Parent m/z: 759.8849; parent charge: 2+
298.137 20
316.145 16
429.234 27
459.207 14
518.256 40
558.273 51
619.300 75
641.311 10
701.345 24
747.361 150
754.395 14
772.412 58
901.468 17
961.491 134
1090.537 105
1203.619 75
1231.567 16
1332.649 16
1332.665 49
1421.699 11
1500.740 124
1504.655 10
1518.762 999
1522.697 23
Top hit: VSELEK(hib)QTDDLR
Posterior probability: 90%
Modifications: hydroxyisobutyrylation on K6
Molecular formula: C63H107N17O26
Share of listed intensity explained: 90%
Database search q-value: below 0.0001
Protein match: Early endosome antigen 1 (Eea1, Q8BL66)
Protein's organism: Mus musculus
Neutral mass: 1517.755 Da
Fragment matches:
298.137 20 b(3)-H2O+
316.145 16 b(3)+
429.234 27 b(4)+
459.207 14 SELE internal
518.256 40 y(4)+
558.273 51 b(5)+
619.300 75 y(5)+
641.311 10 unknown
701.345 24 y(11)-H2O++
747.361 150 y(6)+
754.395 14 b(6)-H2O+
772.412 58 b(6)+
901.468 17 unknown
961.491 134 y(7)+
1090.537 105 y(8)+
1203.619 75 y(9)+
1231.567 16 b(10)+
1332.649 16 unknown
1332.665 49 y(10)+
1421.699 11 unknown
1500.740 124 unknown
1504.655 10 unknown
1518.762 999 parent+
1522.697 23 unknown

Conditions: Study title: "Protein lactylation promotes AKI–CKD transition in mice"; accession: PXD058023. Organism: Mus musculus. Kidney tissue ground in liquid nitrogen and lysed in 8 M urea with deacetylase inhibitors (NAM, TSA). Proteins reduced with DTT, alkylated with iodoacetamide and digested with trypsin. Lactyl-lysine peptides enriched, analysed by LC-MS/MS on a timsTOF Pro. Sample details: material: kidney. Protein cleavage by trypsin. Tandem mass spectra were obtained on timsTOF Pro. Charge deconvolution was applied to those fragments whose charge was readable.